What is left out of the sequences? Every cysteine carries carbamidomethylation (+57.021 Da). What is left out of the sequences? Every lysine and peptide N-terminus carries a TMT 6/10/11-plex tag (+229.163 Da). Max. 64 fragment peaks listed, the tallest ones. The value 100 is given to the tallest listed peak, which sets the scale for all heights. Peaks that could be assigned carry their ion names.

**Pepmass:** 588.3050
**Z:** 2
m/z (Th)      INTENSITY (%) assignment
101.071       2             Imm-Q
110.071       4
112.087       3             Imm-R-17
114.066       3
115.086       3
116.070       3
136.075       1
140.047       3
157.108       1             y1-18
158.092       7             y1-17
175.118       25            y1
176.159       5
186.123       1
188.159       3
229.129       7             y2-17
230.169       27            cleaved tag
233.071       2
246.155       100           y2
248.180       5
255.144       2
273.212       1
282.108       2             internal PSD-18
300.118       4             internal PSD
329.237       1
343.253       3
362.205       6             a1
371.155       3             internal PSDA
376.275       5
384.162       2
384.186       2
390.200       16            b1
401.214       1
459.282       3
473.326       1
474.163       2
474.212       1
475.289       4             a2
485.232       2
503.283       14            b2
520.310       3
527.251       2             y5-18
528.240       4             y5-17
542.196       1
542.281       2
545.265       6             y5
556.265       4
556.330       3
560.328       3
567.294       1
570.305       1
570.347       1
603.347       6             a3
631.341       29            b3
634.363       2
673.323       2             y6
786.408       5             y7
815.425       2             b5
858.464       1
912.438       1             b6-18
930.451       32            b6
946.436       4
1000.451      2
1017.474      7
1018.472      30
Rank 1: CLQPSDAR, probability 99%
Modifications: only the fixed ones
Chemical formula: C45[13C]4H83N14[15N]O16S
Calculated monoisotopic mass: 1174.5967 Da
Backbone bonds with an ion: 6 of 7
Source protein: protein-serine/threonine phosphatase (NEMVEDRAFT_v1g167304, A7S778)
Residues: 299-306
Organism: Nematostella vectensis
Precursor neutral mass: 1174.595 Da

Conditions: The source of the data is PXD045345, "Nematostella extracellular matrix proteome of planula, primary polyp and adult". Species of origin: Nematostella vectensis. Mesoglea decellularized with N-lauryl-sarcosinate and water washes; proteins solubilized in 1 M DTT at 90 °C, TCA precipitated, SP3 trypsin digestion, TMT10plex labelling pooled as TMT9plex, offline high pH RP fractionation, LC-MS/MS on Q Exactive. Experimental condition: material: decellularized mesoglea (extracellular matrix). Digestion was done with trypsin. The mass spectrometer was Q Exactive.